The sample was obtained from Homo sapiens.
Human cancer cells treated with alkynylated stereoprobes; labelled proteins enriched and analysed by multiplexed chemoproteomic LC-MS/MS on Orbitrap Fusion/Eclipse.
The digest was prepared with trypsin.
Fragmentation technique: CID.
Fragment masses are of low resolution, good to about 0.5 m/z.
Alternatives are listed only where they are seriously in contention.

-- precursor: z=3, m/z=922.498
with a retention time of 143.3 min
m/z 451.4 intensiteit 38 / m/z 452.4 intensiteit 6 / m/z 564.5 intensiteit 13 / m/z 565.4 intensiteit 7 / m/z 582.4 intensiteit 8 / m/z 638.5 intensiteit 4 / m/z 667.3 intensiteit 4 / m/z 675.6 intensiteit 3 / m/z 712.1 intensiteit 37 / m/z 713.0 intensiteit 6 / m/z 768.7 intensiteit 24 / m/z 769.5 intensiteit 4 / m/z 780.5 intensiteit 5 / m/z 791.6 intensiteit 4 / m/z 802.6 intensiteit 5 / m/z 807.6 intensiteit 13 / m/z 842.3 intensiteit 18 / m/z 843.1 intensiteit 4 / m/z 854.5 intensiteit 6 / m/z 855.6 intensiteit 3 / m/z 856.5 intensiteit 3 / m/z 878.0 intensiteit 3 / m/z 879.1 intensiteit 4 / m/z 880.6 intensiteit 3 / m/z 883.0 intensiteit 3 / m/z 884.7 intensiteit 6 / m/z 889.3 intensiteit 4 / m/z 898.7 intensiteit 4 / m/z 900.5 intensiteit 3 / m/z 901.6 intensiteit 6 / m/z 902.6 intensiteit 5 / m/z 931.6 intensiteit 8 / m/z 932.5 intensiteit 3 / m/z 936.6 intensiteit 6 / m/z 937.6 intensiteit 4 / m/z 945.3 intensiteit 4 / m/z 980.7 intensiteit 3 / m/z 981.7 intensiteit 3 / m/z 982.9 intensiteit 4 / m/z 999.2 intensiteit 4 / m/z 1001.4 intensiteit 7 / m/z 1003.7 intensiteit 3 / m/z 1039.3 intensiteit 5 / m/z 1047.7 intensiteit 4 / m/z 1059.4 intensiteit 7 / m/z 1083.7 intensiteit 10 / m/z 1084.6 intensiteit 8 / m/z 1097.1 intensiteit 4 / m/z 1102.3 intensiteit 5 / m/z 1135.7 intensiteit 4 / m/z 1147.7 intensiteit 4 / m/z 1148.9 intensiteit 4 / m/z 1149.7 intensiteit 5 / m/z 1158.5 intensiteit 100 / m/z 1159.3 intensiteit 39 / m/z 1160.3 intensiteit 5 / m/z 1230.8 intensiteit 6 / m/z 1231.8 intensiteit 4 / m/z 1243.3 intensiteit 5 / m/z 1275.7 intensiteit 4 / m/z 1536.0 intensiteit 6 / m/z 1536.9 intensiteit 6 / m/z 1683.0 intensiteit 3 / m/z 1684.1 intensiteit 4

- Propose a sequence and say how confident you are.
  [TMTpro]-QQQLESEQFLFFEDQLK[TMTpro] [99%]

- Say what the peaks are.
  y1	451.4
y1 13C	452.4
y2	564.5
b8^2	638.5
y3-NH3	675.6
b9^2	712.1
b10^2	768.7
b4	802.6
y4	807.6
b11^2	842.3
b5	931.6
b5 13C	932.5
y5	936.6
y5 13C	937.6
y14^2	1039.3
y6	1083.7
y6 13C	1084.6
b7	1147.7
b16^2	1158.5
y7	1230.8
y7 13C	1231.8
b8	1275.7
b10	1536.0
b10 13C	1536.9
b11	1683.0
b11 13C	1684.1

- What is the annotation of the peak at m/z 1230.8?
  Identity of m/z 1230.8: y7 - the last 7 residues (FFEDQLK), charge 1+.